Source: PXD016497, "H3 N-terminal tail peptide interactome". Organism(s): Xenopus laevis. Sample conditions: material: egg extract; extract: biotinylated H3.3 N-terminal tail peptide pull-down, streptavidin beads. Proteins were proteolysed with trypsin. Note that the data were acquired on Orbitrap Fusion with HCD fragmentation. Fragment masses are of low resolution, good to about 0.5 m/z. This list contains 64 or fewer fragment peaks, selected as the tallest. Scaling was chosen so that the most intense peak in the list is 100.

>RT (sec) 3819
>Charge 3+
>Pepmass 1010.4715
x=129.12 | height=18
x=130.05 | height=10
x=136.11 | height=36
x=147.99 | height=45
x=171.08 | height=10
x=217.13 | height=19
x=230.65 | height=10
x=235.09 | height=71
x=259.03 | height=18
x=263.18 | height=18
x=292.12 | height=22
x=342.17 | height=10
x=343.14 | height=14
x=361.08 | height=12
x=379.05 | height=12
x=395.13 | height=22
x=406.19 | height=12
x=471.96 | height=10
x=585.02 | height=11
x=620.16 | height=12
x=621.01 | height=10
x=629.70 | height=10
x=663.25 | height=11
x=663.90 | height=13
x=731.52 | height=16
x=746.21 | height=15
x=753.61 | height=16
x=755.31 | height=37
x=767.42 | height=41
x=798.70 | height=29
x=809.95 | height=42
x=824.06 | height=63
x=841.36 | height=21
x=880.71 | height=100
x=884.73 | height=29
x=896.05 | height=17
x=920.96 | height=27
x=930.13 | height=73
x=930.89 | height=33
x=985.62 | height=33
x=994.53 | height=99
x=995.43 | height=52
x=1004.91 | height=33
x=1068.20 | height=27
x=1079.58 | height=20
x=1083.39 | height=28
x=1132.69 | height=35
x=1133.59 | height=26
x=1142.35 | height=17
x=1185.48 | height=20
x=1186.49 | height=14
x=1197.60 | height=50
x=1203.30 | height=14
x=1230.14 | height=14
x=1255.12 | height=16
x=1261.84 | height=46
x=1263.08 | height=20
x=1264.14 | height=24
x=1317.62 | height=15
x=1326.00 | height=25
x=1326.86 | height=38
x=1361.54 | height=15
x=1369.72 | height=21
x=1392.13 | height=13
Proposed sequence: VYYKEGDQVSRHAILVEFEEEESGSE
Match confidence: 0.99
Alternatives: none found
Formula: C132H197N33O49
Theoretical neutral mass: 3028.3938 Da
Bonds covered: 15 of 25
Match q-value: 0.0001
Measured neutral mass: 3028.393 Da
Order not shown by the fragments: V1-Y2, Y3-E5, G6-A13
Fragment annotation:
- 136.11: Imm-Y
- 147.99: y(1)
- 217.13: y(2)-H2O
- 235.09: y(2)
- 263.18: b(2)
- 292.12: y(3)
- 342.17: b(5)(2+)
- 361.08: y(4)-H2O
- 379.05: y(4)
- 767.42: b(13)(2+)
- 798.70: b(20)(3+)
- 824.06: b(14)(2+)
- 880.71: b(15)(2+)
- 884.73: b(22)(3+)
- 920.96: b(16)-H2O(2+)
- 930.13: b(16)(2+)
- 985.62: b(17)-H2O(2+)
- 994.53: b(17)(2+)
- 1004.91: parent-H2O(3+)
- 1068.20: b(18)(2+)
- 1132.69: b(19)(2+)
- 1261.84: b(21)(2+)
- 1326.00: b(22)(2+)
- 1369.72: b(23)(2+)